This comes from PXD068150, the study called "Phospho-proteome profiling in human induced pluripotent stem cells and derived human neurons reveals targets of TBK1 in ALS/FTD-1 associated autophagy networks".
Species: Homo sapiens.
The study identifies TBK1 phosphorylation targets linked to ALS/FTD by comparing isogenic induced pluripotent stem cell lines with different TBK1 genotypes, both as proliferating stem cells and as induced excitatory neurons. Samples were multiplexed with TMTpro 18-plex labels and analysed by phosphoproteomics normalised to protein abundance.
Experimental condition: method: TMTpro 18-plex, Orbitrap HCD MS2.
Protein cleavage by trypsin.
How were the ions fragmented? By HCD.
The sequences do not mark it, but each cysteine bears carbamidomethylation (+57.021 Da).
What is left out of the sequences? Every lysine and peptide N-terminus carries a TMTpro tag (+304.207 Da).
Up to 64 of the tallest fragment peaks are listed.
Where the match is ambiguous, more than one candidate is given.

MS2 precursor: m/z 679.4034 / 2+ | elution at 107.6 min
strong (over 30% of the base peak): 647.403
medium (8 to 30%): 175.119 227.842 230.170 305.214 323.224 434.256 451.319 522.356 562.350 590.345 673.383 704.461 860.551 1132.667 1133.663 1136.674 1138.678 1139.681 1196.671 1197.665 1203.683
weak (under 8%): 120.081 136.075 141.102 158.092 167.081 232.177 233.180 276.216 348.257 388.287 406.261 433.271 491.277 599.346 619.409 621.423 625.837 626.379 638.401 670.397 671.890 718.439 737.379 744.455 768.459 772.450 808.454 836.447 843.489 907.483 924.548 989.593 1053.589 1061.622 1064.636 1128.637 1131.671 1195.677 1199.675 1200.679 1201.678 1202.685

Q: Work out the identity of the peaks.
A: 451.32 (y(1)), 522.36 (y(2)), 621.42 (y(3)), 768.46 (y(4)), 924.55 (y(6)), 434.26 (b(1)), 491.28 (b(2)), 590.35 (b(3)), 737.38 (b(4)), 836.45 (b(5)), 907.48 (b(6)), 704.46 (y(4)-CH4SO), 860.55 (y(6)-CH4SO), 673.38 (b(4)-CH4SO), 772.45 (b(5)-CH4SO), 843.49 (b(6)-CH4SO), 406.26 (a(1)), 562.35 (a(3)), 808.45 (a(5)), 647.40 (prec-CH4SO²⁺), 670.40 (prec-H2O²⁺), 305.21 (intact tag)

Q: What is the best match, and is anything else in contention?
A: EGVM(+15.99)VAK (prob. 99%)